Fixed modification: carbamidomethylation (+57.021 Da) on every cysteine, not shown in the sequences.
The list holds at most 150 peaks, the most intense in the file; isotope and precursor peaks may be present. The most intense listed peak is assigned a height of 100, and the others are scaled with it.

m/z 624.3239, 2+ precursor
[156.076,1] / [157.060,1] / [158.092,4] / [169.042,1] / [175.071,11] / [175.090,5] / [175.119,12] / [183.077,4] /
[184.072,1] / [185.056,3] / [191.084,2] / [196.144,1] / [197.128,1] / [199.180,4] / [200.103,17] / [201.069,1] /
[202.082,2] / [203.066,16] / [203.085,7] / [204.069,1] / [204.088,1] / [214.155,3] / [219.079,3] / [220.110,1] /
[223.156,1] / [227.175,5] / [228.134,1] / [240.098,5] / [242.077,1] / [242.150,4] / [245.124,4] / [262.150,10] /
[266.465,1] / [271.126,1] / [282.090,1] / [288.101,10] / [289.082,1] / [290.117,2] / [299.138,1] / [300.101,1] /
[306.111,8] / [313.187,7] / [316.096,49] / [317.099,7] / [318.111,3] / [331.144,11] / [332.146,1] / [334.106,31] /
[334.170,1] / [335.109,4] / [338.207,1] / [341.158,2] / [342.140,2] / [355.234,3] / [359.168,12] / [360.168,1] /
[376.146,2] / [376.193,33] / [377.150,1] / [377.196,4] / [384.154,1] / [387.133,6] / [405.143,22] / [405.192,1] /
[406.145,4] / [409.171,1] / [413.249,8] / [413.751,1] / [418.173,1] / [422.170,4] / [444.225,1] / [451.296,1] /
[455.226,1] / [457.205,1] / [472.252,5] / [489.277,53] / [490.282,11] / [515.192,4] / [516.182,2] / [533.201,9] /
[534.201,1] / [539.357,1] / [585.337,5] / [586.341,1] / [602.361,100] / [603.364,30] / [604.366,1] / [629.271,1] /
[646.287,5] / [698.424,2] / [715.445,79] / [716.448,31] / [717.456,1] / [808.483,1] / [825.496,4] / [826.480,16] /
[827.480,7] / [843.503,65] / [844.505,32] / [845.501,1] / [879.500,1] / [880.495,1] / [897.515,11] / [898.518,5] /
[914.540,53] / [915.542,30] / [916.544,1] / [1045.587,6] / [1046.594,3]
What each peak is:
y1+	175.119
y2+	262.150
y3+	376.193
y4+	489.277
y5+	602.361
y6+	715.445
y7+	843.503
y8+	914.540
y9+	1045.587
b2+	203.066
b3+	334.106
b4+	405.143
b5+	533.201
b6+	646.287
y1-NH3+	158.092
y2-NH3+	245.124
y3-NH3+	359.168
y4-NH3+	472.252
y5-NH3+	585.337
y6-NH3+	698.424
y7-H2O+	825.496
y7-NH3+	826.480
y7-H2O++	413.249
y8-NH3+	897.515
b2-H2O+	185.056
b3-H2O+	316.096
b4-H2O+	387.133
b5-H2O+	515.192
a2+	175.071
a3+	306.111
a4+	377.150
int MA-CO	175.090
int NS-H2O	184.072
int SM-CO	191.084
int IL-CO	199.180
int AQ	200.103
int SM-H2O	201.069
int NS	202.082
int MA	203.085
int QI-CO	214.155
int SM	219.079
int IL	227.175
int IN	228.134
int QI	242.150
int SMA	290.117
int AQI	313.187
int MAQ	331.144
int QIL	355.234
int SMAQ	418.173
int MAQI	444.225
b2+ isotope	204.069
int MA isotope	204.088
b3-H2O+ isotope	317.099
int MAQ isotope	332.146
b3+ isotope	335.109
y3-NH3+ isotope	360.168
y3+ isotope	377.196
b4+ isotope	406.145
y7-H2O++ isotope	413.751
y4+ isotope	490.282
b5+ isotope	534.201
y5-NH3+ isotope	586.341
y5+ isotope	603.364
y5+ 2nd isotope	604.366
y6+ isotope	716.448
y6+ 2nd isotope	717.456
y7-NH3+ isotope	827.480
y7+ isotope	844.505
y7+ 2nd isotope	845.501
y8-NH3+ isotope	898.518
y8+ isotope	915.542
y8+ 2nd isotope	916.544
y9+ isotope	1046.594
Proposed peptide: DSMAQILINSR
Assignment confidence: confident
PTMs: none
Molecular formula: C51H90N16O18S
Monoisotopic mass: 1246.6340 Da
Mass error: -0.6 ppm
Bonds covered: 9 of 10
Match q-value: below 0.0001

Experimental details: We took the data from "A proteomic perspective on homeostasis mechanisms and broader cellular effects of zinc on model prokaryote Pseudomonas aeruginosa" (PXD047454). Organism of origin: Pseudomonas aeruginosa PAO1. Recorded for this sample: material: cells; medium: M9 minimal medium; time: 16 h (mid-log phase). For digestion, trypsin was used. Instrument | Q Exactive.